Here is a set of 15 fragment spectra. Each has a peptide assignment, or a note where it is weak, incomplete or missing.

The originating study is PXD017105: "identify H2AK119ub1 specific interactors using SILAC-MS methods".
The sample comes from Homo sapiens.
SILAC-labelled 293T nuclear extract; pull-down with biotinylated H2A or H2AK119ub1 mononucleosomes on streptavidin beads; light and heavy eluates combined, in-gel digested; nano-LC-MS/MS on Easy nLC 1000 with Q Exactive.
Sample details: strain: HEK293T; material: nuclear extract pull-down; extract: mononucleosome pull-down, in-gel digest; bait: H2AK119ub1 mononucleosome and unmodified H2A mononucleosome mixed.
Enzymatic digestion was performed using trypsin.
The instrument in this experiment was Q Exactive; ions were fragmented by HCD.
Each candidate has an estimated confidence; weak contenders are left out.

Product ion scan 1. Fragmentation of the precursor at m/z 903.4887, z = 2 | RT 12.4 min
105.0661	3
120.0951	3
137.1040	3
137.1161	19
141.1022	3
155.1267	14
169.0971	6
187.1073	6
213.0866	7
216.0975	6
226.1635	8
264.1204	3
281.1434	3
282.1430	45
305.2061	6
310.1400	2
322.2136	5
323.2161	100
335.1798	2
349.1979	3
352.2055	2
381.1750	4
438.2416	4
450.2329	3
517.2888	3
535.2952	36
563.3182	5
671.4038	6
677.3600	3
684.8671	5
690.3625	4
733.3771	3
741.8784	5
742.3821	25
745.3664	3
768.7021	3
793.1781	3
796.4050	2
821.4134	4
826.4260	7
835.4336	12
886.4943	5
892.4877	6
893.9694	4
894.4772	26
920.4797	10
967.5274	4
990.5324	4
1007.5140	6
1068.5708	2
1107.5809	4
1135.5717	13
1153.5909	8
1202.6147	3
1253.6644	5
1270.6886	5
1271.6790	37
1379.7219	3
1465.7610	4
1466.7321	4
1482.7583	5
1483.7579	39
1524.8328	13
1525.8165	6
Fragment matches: 155.1267 y1 +K[+8.0142], 226.1635 y2 +A, 323.2161 y3 +P, 438.2416 y4 +D, 535.2952 y5 +P, 671.4038 y6 +K[+8.0142], 886.4943 y8 +SQ, 1524.8328 y15, 282.1430 b2 +R[+10.0083]D, 450.2329 b4 +PA, 563.3182 b5 +L, 677.3600 b6 +N, 821.4134 b8 +SG, 920.4797 b9 +V, 1007.5140 b10 +S, 1135.5717 b11 +Q, 1271.6790 b12 +K[+8.0142], 684.8671 b13^2+ +P, 1483.7579 b14 +D, 742.3821 b14^2+, 826.4260 b16^2+ +PA, 137.1161 y1-H2O, 305.2061 y3-H2O, 517.2888 y5-H2O, 1253.6644 b12-H2O, 1466.7321 b14-NH3, 733.3771 b14-H2O^2+, 892.4877 a9, 1107.5809 a11, 894.4772 precursor-H2O^2+, 141.1022 int(PA-CO), 169.0971 int(PA), 187.1073 int(VS), 213.0866 int(DP), 216.0975 int(SQ), 310.1400 int(PDP), 349.1979 int(K[+8.0142]PD), 352.2055 int(SQK[+8.0142]), 381.1750 int(PDPA)
Rank 1: R[+10.0083]DPALNSGVSQK[+8.0142]PDPAK[+8.0142] (confidence 99%)
PTMs: a heavy SILAC label on R1, a heavy SILAC label on K12 and a heavy SILAC label on K17; Precursor error: -0.7 ppm; Explained intensity: 83%

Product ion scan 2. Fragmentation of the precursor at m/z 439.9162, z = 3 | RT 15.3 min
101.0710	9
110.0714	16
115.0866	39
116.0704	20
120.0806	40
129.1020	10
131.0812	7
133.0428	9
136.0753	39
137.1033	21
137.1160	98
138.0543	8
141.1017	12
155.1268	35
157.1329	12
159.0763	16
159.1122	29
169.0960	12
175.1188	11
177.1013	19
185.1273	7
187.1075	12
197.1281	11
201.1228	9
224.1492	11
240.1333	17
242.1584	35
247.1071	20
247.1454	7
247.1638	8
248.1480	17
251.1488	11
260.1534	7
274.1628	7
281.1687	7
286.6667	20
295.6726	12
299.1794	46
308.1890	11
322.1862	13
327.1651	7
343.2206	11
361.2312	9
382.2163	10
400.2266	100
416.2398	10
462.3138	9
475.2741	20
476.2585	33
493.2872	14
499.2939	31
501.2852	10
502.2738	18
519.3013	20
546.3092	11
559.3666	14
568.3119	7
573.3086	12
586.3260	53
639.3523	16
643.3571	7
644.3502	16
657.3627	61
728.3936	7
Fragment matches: 155.1268 y1 +K[+8.0142], 242.1584 y2 +S, 299.1794 y3 +G, 400.2266 y4 +T, 499.2939 y5 +V, 586.3260 y6 +S, 657.3627 y7 +A, 728.3936 y8 +A, 493.2872 b4, 247.1454 b4^2+, 295.6726 b5^2+ +P, 137.1160 y1-H2O, 224.1492 y2-H2O, 281.1687 y3-H2O, 382.2163 y4-H2O, 568.3119 y6-H2O, 639.3523 y7-H2O, 247.1638 b2-H2O, 248.1480 b2-NH3, 361.2312 b3-NH3, 475.2741 b4-H2O, 476.2585 b4-NH3, 573.3086 b5-NH3, 286.6667 b5-H2O^2+, 643.3571 b6-H2O, 644.3502 b6-NH3, 322.1862 b6-H2O^2+, 101.0710 a1, 131.0812 int(AS-CO), 141.1017 int(PA-CO), 159.0763 int(AS), 159.1122 int(SV-CO), 169.0960 int(PA), 187.1075 int(SV), 201.1228 int(VT), 240.1333 int(PAA), 327.1651 int(PAAS)
Rank 1: QK[+8.0142]LDPAASVTGSK[+8.0142] (confidence 99%)
PTMs: a heavy SILAC label on K2 and a heavy SILAC label on K13; Precursor error: -0.2 ppm; Explained intensity: 66%

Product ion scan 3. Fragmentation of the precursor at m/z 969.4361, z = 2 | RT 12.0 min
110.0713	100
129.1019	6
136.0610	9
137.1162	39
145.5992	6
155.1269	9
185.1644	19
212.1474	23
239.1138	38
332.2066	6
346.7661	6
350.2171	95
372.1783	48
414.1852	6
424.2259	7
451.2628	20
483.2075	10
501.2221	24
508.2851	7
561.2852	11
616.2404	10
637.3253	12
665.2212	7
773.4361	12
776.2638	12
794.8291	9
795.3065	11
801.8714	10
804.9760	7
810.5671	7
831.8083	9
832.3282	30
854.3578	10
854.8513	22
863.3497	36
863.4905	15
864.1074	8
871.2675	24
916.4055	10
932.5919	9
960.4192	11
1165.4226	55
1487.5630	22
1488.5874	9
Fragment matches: 155.1269 y1 +K[+8.0142], 212.1474 y2 +G, 372.1783 y3 +C[+57.0215], 501.2221 y4 +E, 616.2404 y5 +D, 776.2638 y6 +C[+57.0215], 1165.4226 y9 +PYE, 794.8291 y13^2+, 863.3497 y14^2+ +H, 350.2171 b3 +VIH, 451.2628 b4 +T, 508.2851 b5 +G, 637.3253 b6 +E, 773.4361 b7 +K[+8.0142], 137.1162 y1-H2O, 483.2075 y4-H2O, 854.3578 y14-H2O^2+, 332.2066 b3-H2O, 854.8513 b14-H2O^2+, 185.1644 a2, 960.4192 precursor-H2O^2+, 239.1138 int(HT), 424.2259 int(TGEK[+8.0142]), 665.2212 int(PYEC[+57.0215]D), 110.0713 imm H
Rank 1: VIHTGEK[+8.0142]PYEC[+57.0215]DEC[+57.0215]GK[+8.0142] (confidence 99%)
PTMs: a heavy SILAC label on K7, carbamidomethylation on C11, carbamidomethylation on C14 and a heavy SILAC label on K16; Precursor error: -2.8 ppm; Explained intensity: 75%

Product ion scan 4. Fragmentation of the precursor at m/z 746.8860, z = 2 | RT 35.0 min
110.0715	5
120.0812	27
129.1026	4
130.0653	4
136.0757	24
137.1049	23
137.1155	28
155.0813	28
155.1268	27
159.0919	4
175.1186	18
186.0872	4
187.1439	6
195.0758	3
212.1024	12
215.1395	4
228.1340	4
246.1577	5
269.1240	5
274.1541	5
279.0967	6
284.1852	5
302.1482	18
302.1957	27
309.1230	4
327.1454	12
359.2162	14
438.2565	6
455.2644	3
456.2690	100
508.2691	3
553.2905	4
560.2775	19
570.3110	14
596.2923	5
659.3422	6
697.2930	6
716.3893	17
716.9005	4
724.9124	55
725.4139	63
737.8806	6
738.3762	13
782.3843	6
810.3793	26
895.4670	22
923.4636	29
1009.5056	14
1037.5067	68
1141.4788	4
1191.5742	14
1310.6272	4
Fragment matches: 155.1268 y1 +K[+8.0142], 302.1957 y2 +F, 359.2162 y3 +G, 456.2690 y4 +P, 570.3110 y5 +N, 327.1454 b2 +R[+10.0083]C[+57.0215], 697.2930 b6, 810.3793 b7 +L, 923.4636 b8 +I, 1037.5067 b9 +N, 1191.5742 b11 +PG, 596.2923 b11^2+, 137.1155 y1-H2O, 284.1852 y2-H2O, 438.2565 y4-H2O, 553.2905 y5-NH3, 782.3843 a7, 895.4670 a8, 1009.5056 a9, 737.8806 precursor-H2O^2+, 738.3762 precursor-NH3^2+, 155.0813 int(PG), 212.1024 int(NP), 228.1340 int(IN), 269.1240 int(NPG), 302.1482 int(PGF), 120.0812 imm F
Rank 1: R[+10.0083]C[+57.0215]PGESLINPGFK[+8.0142] (confidence 99%)
PTMs: a heavy SILAC label on R1, carbamidomethylation on C2 and a heavy SILAC label on K13; Precursor error: -3.2 ppm; Explained intensity: 64%

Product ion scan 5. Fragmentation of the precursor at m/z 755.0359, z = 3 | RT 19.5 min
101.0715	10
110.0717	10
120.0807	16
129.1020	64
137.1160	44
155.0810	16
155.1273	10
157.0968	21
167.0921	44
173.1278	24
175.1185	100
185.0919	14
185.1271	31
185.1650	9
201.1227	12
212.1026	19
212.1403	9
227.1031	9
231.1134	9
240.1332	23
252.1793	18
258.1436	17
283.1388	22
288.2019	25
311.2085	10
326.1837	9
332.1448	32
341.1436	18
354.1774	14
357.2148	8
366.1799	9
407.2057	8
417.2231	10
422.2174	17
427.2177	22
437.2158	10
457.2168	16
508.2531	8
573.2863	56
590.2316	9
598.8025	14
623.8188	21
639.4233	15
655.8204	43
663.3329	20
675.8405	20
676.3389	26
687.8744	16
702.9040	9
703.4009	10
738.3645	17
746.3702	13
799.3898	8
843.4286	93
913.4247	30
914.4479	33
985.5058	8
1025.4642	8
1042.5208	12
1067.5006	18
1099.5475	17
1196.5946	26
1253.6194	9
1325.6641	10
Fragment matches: 175.1185 y1 +R, 417.2231 y3 +QN, 746.3702 y6 +SLE, 843.4286 y7 +P, 422.2174 y7^2+, 985.5058 y9 +AA, 1042.5208 y10 +G, 1099.5475 y11 +G, 1196.5946 y12 +P, 598.8025 y12^2+, 1253.6194 y13 +G, 675.8405 y14^2+ +P, 332.1448 b2 +HH[+57.0215], 573.2863 b4 +LQ, 799.3898 b6 +PE, 913.4247 b7 +N, 457.2168 b7^2+, 1067.5006 b9 +PG, 427.2177 b3-H2O, 212.1026 int(GPG), 240.1332 int(AAP), 283.1388 int(PGGA), 341.1436 int(PEN), 354.1774 int(PGGAA), 437.2158 int(PGPGGA), 101.0715 imm Q, 110.0717 imm H, 676.3389 y14^2+ M+1
Rank 1: HH[+57.0215]LQPENPGPGGAAPSLEQNR (confidence 40%); H[+57.0215]HLQPENPGPGGAAPSLEQNR (confidence 30%); [+57.0215]-HHLQPENPGPGGAAPSLEQNR (confidence 10%)
The fragments leave the site open.

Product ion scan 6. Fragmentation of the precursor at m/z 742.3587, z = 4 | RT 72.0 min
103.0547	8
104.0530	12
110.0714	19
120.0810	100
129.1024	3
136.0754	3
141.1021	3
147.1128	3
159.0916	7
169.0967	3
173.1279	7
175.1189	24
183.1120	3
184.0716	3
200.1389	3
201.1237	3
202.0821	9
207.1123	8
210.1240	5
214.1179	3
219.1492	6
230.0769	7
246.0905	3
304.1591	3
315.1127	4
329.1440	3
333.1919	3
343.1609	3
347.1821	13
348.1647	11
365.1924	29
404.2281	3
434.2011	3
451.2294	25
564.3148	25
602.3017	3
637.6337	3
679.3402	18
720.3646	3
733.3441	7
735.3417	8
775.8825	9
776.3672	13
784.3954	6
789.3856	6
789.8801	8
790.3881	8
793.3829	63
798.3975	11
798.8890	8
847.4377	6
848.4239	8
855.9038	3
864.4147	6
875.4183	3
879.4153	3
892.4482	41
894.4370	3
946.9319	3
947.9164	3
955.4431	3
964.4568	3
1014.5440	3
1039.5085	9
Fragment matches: 175.1189 y1 +R, 304.1591 y2 +E, 451.2294 y3 +F, 564.3148 y4 +I, 679.3402 y5 +D, 793.3829 y6 +N, 892.4482 y7 +V, 365.1924 b3 +QVH, 735.3417 b7, 848.4239 b8 +I, 798.3975 b15^2+, 964.4568 b18^2+ +MNS, 434.2011 y3-NH3, 875.4183 y7-NH3, 210.1240 b2-H2O, 347.1821 b3-H2O, 348.1647 b3-NH3, 733.3441 b14-NH3^2+, 789.3856 b15-H2O^2+, 789.8801 b15-NH3^2+, 955.4431 b18-H2O^2+, 200.1389 a2, 173.1279 int(IS-CO), 183.1120 int(IS-H2O), 184.0716 int(NS-H2O), 201.1237 int(IS), 202.0821 int(NS), 214.1179 int(VN), 230.0769 int(ND), 246.0905 int(MN), 329.1440 int(VND), 343.1609 int(NDI), 104.0530 imm M, 110.0714 imm H, 120.0810 imm F, 790.3881 b15-NH3^2+ M+1
Rank 1: QVHPDTGISSK[+57.0215]AM[+15.9949]GIMNSFVNDIFER (confidence 20%); QVHPDTGISSK[+57.0215]AMGIM[+15.9949]NSFVNDIFER (confidence 10%)
The fragments leave the site open.

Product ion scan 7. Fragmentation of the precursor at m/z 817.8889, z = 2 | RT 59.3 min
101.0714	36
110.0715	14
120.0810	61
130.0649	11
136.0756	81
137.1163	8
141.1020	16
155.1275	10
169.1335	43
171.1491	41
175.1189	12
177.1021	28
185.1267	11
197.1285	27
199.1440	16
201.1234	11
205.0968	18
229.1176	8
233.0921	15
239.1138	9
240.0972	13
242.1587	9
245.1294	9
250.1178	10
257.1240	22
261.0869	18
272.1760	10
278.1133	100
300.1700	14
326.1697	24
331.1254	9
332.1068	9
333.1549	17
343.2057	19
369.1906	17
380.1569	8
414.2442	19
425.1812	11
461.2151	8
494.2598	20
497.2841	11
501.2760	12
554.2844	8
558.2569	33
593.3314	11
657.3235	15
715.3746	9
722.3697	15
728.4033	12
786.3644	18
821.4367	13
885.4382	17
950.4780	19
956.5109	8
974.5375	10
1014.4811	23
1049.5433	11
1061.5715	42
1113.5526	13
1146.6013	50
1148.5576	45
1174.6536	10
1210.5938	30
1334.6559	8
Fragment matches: 185.1267 y1 +R[+10.0083], 558.2569 y4 +PM[+15.9949]E, 657.3235 y5 +V, 786.3644 y6 +E, 885.4382 y7 +V, 1014.4811 y8 +E, 1113.5526 y9 +V, 1210.5938 y10 +P, 278.1133 b2 +YN, 425.1812 b3 +F, 494.2598 y4-CH4SO, 593.3314 y5-CH4SO, 722.3697 y6-CH4SO, 821.4367 y7-CH4SO, 950.4780 y8-CH4SO, 1049.5433 y9-CH4SO, 1146.6013 y10-CH4SO, 261.0869 b2-NH3, 250.1178 a2, 326.1697 int(PVE), 554.2844 int(PVEVE), 120.0810 imm F, 136.0756 imm Y
Rank 1: YNFPVEVEVPM[+15.9949]ER[+10.0083] (confidence 98%)
PTMs: oxidation on M11 and a heavy SILAC label on R13; Precursor error: -3.2 ppm; Explained intensity: 48%

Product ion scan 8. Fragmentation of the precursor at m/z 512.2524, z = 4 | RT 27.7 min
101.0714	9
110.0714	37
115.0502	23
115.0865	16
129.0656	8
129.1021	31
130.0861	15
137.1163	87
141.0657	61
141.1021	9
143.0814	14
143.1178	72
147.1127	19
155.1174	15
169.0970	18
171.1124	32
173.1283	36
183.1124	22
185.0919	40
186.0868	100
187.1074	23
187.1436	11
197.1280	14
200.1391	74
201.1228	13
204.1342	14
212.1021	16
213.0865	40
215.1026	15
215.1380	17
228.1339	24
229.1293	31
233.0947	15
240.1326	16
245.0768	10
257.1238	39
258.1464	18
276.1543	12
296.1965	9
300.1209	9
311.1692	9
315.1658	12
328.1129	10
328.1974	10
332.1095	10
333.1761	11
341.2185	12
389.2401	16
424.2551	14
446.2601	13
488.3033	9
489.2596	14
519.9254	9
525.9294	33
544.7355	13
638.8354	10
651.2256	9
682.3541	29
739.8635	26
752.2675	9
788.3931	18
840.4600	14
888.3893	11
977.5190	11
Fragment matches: 147.1127 y1 +K, 276.1543 y2 +E, 389.2401 y3 +L, 488.3033 y4 +V, 228.1339 y5^3+ +H[+57.0215], 840.4600 y7 +SA, 977.5190 y8 +H, 489.2596 y8^2+, 638.8354 y11^2+ +GLE, 682.3541 y12^2+ +S, 739.8635 y13^2+ +D, 788.3931 y14^2+ +P, 525.9294 y14^3+, 115.0502 b2 +GG, 186.0868 b3 +A, 257.1238 b4 +A, 129.1021 y1-H2O, 130.0861 y1-NH3, 258.1464 y2-H2O, 229.1293 a4, 300.1209 int(PDS), 328.1129 int(DPD), 110.0714 imm H
Rank 1: GGAAVDPDSGLEHSAH[+57.0215]VLEK (confidence 55%); GGAAVDPDSGLEHSAHVLE[+57.0215]K (confidence 15%)
The fragments leave the site open.

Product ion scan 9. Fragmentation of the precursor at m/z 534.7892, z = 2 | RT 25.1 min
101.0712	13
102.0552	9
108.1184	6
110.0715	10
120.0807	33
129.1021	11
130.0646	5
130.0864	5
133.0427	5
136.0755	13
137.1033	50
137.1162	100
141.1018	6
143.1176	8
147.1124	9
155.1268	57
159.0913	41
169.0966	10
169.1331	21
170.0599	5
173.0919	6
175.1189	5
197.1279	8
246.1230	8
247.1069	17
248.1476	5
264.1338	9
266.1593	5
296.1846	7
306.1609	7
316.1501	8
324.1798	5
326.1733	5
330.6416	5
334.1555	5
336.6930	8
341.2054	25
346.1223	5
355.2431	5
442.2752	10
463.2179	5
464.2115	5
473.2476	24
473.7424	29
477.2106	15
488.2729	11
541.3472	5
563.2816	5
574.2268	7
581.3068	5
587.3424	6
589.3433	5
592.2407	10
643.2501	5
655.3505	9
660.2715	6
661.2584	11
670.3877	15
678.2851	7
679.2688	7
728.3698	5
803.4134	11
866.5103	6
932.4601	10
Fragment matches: 155.1268 y1 +K[+8.0142], 341.2054 y2 +W, 488.2729 y3 +F, 587.3424 y4 +V, 803.4134 y6 +TD, 932.4601 y7 +E, 266.1593 b2 +K[+8.0142]E, 581.3068 b5 +TDV, 728.3698 b6 +F, 137.1162 y1-H2O, 324.1798 y2-NH3, 248.1476 b2-H2O, 316.1501 int(TDV), 346.1223 int(ETD), 463.2179 int(TDVF), 102.0552 imm E, 120.0807 imm F, 159.0913 imm W
Rank 1: K[+8.0142]ETDVFWK[+8.0142] (confidence 99%)
PTMs: a heavy SILAC label on K1 and a heavy SILAC label on K8; Precursor error: +1.5 ppm; Explained intensity: 43%

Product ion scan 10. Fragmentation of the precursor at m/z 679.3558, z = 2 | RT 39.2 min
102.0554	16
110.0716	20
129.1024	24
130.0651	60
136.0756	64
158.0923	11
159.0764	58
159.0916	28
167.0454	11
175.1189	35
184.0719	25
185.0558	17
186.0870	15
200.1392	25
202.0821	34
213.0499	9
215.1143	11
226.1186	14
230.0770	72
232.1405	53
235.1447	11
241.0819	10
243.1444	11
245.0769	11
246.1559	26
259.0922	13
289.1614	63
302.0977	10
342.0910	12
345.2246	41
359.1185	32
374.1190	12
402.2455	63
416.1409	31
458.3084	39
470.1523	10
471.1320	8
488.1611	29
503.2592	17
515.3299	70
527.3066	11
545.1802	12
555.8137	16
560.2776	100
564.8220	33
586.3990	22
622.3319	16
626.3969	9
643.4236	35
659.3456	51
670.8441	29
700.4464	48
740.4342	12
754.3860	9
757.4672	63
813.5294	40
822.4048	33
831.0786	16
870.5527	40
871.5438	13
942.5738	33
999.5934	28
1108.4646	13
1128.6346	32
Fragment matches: 175.1189 y1 +R, 232.1405 y2 +G, 345.2246 y3 +L, 458.3084 y4 +L, 643.4236 y5 +K[+57.0215], 757.4672 y6 +N, 870.5527 y7 +L, 999.5934 y8 +E, 1128.6346 y9 +E, 564.8220 y9^2+, 622.3319 y10^2+ +D, 230.0770 b2 +ND, 359.1185 b3 +E, 488.1611 b4 +E, 158.0923 y1-NH3, 215.1143 y2-NH3, 626.3969 y5-NH3, 740.4342 y6-NH3, 555.8137 y9-H2O^2+, 213.0499 b2-NH3, 342.0910 b3-NH3, 470.1523 b4-H2O, 471.1320 b4-NH3, 202.0821 a2, 670.8441 precursor-NH3^2+, 374.1190 int(DEE), 102.0554 imm E
Rank 1: NDEELNK[+57.0215]LLGR (confidence 65%)

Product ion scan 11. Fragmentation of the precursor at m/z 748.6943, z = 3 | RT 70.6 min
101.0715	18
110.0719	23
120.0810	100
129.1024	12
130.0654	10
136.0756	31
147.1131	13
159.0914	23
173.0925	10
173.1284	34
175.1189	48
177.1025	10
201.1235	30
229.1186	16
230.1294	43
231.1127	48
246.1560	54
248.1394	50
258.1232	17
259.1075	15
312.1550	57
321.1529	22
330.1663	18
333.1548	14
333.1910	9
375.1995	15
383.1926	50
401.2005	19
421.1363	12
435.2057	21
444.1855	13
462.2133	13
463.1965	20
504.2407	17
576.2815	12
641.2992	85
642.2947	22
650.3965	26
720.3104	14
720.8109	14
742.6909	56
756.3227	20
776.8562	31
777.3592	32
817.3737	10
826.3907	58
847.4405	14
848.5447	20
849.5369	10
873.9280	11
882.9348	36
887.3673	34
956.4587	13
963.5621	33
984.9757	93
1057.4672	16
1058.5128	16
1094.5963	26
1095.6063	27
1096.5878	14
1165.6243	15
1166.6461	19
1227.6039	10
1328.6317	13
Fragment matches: no ion series assigned
Rank 1: no confident match

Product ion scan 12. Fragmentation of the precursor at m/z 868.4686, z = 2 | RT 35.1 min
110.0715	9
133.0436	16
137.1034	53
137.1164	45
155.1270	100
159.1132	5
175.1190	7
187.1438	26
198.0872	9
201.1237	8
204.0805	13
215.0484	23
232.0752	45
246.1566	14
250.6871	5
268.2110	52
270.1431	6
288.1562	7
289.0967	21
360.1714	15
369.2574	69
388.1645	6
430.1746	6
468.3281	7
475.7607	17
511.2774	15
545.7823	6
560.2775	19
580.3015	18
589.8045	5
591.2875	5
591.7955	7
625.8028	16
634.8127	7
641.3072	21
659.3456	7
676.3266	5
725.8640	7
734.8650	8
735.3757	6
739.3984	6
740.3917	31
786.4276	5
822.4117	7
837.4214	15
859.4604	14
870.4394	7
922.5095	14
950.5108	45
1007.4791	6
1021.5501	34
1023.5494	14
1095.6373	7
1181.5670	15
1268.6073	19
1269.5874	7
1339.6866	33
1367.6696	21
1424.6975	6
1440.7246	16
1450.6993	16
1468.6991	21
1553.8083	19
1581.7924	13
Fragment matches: 155.1270 y1 +K[+8.0142], 268.2110 y2 +I, 369.2574 y3 +T, 468.3281 y4 +V, 786.4276 y7 +AC[+57.0215]S, 1095.6373 y10 +PVI, 232.0752 b2 +AC[+57.0215], 289.0967 b3 +G, 388.1645 b4 +V, 641.3072 b6 +SR[+10.0083], 837.4214 b8 +PV, 950.5108 b9 +I, 475.7607 b9^2+, 1021.5501 b10 +A, 511.2774 b10^2+, 1181.5670 b11 +C[+57.0215], 591.2875 b11^2+, 1268.6073 b12 +S, 634.8127 b12^2+, 1367.6696 b13 +V, 734.8650 b14^2+ +T, 1581.7924 b15 +I, 137.1164 y1-H2O, 625.8028 b12-H2O^2+, 1450.6993 b14-H2O, 725.8640 b14-H2O^2+, 204.0805 a2, 360.1714 a4, 922.5095 a9, 1339.6866 a13, 1553.8083 a15, 859.4604 precursor-H2O^2+, 201.1237 int(VT), 270.1431 int(SVT-H2O), 288.1562 int(SVT), 133.0436 imm C(cam)
Rank 1: AC[+57.0215]GVSR[+10.0083]PVIAC[+57.0215]SVTIK[+8.0142] (confidence 99%)
PTMs: carbamidomethylation on C2, a heavy SILAC label on R6, carbamidomethylation on C11 and a heavy SILAC label on K16; Precursor error: -0.8 ppm; Explained intensity: 69%

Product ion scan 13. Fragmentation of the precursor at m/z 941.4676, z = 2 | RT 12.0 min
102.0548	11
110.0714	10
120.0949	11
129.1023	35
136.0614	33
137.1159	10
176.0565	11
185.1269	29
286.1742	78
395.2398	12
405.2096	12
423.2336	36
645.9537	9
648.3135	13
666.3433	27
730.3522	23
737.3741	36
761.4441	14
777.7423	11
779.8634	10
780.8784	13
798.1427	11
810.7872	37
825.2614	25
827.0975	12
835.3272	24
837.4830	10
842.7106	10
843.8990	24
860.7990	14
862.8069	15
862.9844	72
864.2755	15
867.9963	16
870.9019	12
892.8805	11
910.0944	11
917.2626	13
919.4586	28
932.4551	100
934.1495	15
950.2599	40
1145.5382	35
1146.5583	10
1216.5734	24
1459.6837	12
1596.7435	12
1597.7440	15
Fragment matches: 185.1269 y1 +R[+10.0083], 286.1742 y2 +T, 666.3433 y6, 737.3741 y7 +A, 1459.6837 y14, 730.3522 y14^2+, 423.2336 b4, 1145.5382 b11, 1216.5734 b12 +A, 1596.7435 b16, 648.3135 b13-H2O^2+, 932.4551 precursor-H2O^2+, 102.0548 imm E, 1597.7440 b16 M+1
Rank 1: R[+10.0083]NAAPPPSNTEAPPGETR[+10.0083] (confidence 65%)

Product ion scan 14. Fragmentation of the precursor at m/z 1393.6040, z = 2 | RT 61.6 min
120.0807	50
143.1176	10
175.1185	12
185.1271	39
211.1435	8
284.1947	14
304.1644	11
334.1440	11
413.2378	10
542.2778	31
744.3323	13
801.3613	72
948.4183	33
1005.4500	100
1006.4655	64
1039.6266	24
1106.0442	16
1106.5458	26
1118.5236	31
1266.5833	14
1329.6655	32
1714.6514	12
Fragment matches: 185.1271 y1 +R[+10.0083], 284.1947 y2 +V, 413.2378 y3 +E, 542.2778 y4 +E, 744.3323 y6 +SD, 801.3613 y7 +G, 948.4183 y8 +F, 1005.4500 y9 +G, 1118.5236 y10 +L, 143.1176 a2, 304.1644 int(VFG), 120.0807 imm F
Rank 1: AVFGESGGGGGSGEDEQFLGFGSDEEVR[+10.0083] (confidence 90%)
PTMs: a heavy SILAC label on R28; Precursor error: -1.6 ppm; Explained intensity: 65%

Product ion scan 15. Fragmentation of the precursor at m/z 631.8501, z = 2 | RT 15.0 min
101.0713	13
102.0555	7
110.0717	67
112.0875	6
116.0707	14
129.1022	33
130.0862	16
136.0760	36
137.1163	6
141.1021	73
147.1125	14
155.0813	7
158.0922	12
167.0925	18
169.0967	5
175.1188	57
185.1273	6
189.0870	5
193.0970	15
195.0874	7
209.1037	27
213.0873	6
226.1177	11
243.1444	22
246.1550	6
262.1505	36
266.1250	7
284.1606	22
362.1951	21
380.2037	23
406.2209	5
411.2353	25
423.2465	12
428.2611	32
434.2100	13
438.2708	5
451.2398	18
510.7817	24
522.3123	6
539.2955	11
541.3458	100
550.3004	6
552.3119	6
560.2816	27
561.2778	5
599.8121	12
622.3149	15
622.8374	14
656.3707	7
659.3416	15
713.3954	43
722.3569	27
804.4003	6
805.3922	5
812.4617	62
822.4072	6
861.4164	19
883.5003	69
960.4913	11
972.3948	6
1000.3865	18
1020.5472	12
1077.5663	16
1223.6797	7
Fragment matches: 175.1188 y1 +R, 428.2611 y4 +PGV, 541.3458 y5 +I, 656.3707 y6 +D, 713.3954 y7 +G, 812.4617 y8 +V, 883.5003 y9 +A, 1020.5472 y10 +H, 510.7817 y10^2+, 539.2955 y11^2+ +G, 243.1444 b2 +[+57.0215]-KG, 380.2037 b3 +H, 451.2398 b4 +A, 722.3569 b7 +VGD, 158.0922 y1-NH3, 411.2353 y4-NH3, 226.1177 b2-NH3, 362.1951 b3-H2O, 434.2100 b4-NH3, 423.2465 a4, 155.0813 int(PG), 167.0925 int(GH-CO), 195.0874 int(GH), 209.1037 int(HA), 266.1250 int(GHA), 110.0717 imm H, 112.0875 imm R-NH3
Rank 1: [+57.0215]-KGHAVGDIPGVR (confidence 80%); K[+57.0215]GHAVGDIPGVR (confidence 10%)
The fragments leave the site open.